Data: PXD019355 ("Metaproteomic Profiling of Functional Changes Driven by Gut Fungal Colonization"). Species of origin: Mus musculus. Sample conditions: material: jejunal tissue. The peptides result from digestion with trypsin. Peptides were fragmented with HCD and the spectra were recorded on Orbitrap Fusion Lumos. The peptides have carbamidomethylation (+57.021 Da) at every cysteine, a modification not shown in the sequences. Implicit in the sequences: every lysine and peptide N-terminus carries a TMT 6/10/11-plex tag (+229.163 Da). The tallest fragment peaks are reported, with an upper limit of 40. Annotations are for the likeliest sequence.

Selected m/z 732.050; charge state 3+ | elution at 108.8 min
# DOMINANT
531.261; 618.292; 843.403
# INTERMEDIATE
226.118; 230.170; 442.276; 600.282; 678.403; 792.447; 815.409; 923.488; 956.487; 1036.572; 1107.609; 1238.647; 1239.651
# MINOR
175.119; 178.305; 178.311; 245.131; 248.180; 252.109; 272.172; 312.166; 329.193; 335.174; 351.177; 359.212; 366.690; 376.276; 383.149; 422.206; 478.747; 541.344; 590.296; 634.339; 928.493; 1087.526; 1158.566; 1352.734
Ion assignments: 175.119 is y1 +R | 272.172 is y2 +P | 329.193 is y3 +G | 442.276 is y4 +L | 541.344 is y5 +V | 678.403 is y6 +H | 792.447 is y7 +N | 923.488 is y8 +M | 1036.572 is y9 +I | 1107.609 is y10 +A | 1238.647 is y11 +M | 359.212 is b1 +E | 531.261 is b3 +GD | 618.292 is b4 +S | 843.403 is b6 +PQ | 956.487 is b7 +L | 1087.526 is b8 +M | 1158.566 is b9 +A | 312.166 is y3-NH3 | 600.282 is b4-H2O | 590.296 is a4 | 815.409 is a6 | 928.493 is a7 | 226.118 is internal PQ | 245.131 is internal LM | 252.109 is internal NH | 351.177 is internal NHV | 383.149 is internal MNH | 230.170 is tag ion | 1239.651 is y11 M+1
Peptide: EGDSPQLMAIMNHVLGPR (99%)
Modifications: only the fixed ones
Molecular formula: C91[13C]4H157N26[15N]O28S2
Share of listed intensity explained: 87%
Bonds covered: 15 of 17
Source protein: Villin-1 (Vil1, Q62468)
Organism: Mus musculus
Measured neutral mass: 2193.128 Da
Order not shown by the fragments: G2-D3, P5-Q6